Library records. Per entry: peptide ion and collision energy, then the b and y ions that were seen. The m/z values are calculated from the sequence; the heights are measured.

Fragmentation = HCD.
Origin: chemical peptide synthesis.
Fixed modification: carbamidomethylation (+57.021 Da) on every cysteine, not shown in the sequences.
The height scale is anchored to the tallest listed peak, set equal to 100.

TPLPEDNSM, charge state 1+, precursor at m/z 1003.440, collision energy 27
199.108, 4 "b2"
237.090, 1 "y2"
312.192, 5 "b3"
409.245, 2 "b4"
466.160, 2 "y4"
538.287, 5 "b5"
653.314, 9 "b6"
692.256, 100 "y6"
767.357, 4 "b7"
805.340, 12 "y7"
854.389, 5 "b8"
902.392, 6 "y8"

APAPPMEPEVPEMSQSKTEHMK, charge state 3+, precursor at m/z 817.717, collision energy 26
147.113, 20 "y1"
169.097, 60 "b2"
240.134, 67 "b3"
278.153, 20 "y2"
337.187, 27 "b4"
603.784, 20 "y10^2"
645.302, 13 "y5"
694.323, 27 "b7"
716.832, 53 "y12^2"
766.366, 13 "y13^2"
860.429, 27 "y7"
879.413, 67 "y15^2"
920.418, 20 "b9"
943.935, 20 "y16^2"
1019.487, 40 "b10"
1057.981, 87 "y18^2"
1075.520, 27 "y9"
1087.498, 20 "b20^2"
1106.508, 100 "y19^2"
1142.026, 33 "y20^2"
1206.561, 13 "y10"
1432.656, 27 "y12"
1757.820, 13 "y15"

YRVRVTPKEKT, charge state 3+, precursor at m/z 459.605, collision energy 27
120.066, 26 "y1"
248.160, 16 "y2"
288.174, 5 "b4^2"
500.806, 63 "b8^2"
565.327, 100 "b9^2"
629.375, 74 "b10^2"

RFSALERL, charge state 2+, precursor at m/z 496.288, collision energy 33
132.102, 42 "y1"
288.203, 54 "y2"
304.177, 6 "b2"
417.246, 14 "y3"
430.741, 61 "b7^2"
462.246, 30 "b4"
575.330, 82 "b5"
601.367, 15 "y5"
688.399, 47 "y6"
704.373, 100 "b6"
835.467, 79 "y7"

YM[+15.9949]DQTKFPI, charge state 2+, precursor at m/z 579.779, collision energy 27
132.102, 1 "y1"
229.155, 100 "y2"
311.106, 13 "b2"
376.223, 15 "y3"
426.133, 5 "b3"
465.705, 3 "b7^2"
498.247, 3 "y8^2"
504.318, 4 "y4"
514.231, 9 "b8^2"
554.192, 5 "b4"
605.366, 5 "y5"
655.239, 6 "b5"
733.424, 2 "y6"
783.334, 8 "b6"
848.451, 18 "y7"
930.403, 44 "b7"
995.487, 4 "y8"

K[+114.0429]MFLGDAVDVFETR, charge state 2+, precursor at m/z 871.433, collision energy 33
175.119, 27 "y1"
276.167, 21 "y2"
374.186, 20 "b2"
521.254, 36 "b3"
552.278, 17 "y4"
634.338, 21 "b4"
651.346, 37 "y5"
766.373, 20 "y6"
865.441, 12 "y7"
936.479, 43 "y8"
976.492, 12 "b8"
1051.505, 22 "y9"
1108.527, 100 "y10"
1221.611, 56 "y11"
1368.679, 88 "y12"
1499.720, 22 "y13"

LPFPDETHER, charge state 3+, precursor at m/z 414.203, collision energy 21
211.144, 9 "b2"
221.114, 2 "y3^2"
271.638, 9 "y4^2"
304.162, 2 "y2"
336.159, 4 "y5^2"
358.213, 4 "b3"
393.672, 2 "y6^2"
441.220, 4 "y3"
442.199, 100 "y7^2"
515.733, 62 "y8^2"
542.268, 2 "y4"
564.259, 49 "y9^2"
671.311, 4 "y5"
786.338, 4 "y6"
883.390, 22 "y7"

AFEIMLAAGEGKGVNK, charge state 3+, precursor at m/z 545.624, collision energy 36
147.113, 11 "y1"
219.113, 86 "b2"
261.156, 20 "y2"
348.155, 37 "b3"
360.224, 2 "y3"
394.717, 11 "y8^2"
417.246, 29 "y4"
430.235, 23 "y9^2"
465.754, 37 "y10^2"
522.296, 22 "y11^2"
545.341, 8 "y5"
587.816, 14 "y12^2"
602.362, 42 "y6"
644.358, 7 "y13^2"
708.879, 3 "y14^2"
731.405, 16 "y7"
788.426, 70 "y8"
859.463, 79 "y9"
930.500, 100 "y10"
1043.584, 40 "y11"
1174.625, 14 "y12"

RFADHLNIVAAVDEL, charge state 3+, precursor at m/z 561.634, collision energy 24
132.102, 23 "y1"
261.145, 5 "y2"
376.171, 5 "y3"
427.717, 8 "b7^2"
484.259, 20 "b8^2"
490.241, 1 "b4"
533.793, 25 "b9^2"
569.312, 61 "b10^2"
604.830, 100 "b11^2"
654.365, 17 "b12^2"
711.878, 54 "b13^2"
740.384, 2 "b6"
776.399, 23 "b14^2"
967.511, 2 "b8"
1066.579, 2 "b9"

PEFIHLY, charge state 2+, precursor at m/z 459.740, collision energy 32
182.081, 39 "y1"
227.103, 72 "b2"
295.165, 40 "y2"
312.661, 100 "b5^2"
369.203, 10 "b6^2"
374.171, 87 "b3"
432.224, 81 "y3"
487.255, 52 "b4"
545.308, 16 "y4"
624.314, 75 "b5"
692.377, 26 "y5"
821.419, 35 "y6"

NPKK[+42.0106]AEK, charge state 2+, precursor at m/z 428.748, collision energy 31
147.113, 14 "y1"
212.103, 2 "b2"
276.155, 4 "y2"
323.200, 9 "y5^2"
340.198, 3 "b3"
347.193, 5 "y3"
371.727, 100 "y6^2"
510.303, 3 "b4"
517.298, 22 "y4"
581.341, 3 "b5"
645.393, 16 "y5"
710.383, 4 "b6"
742.446, 32 "y6"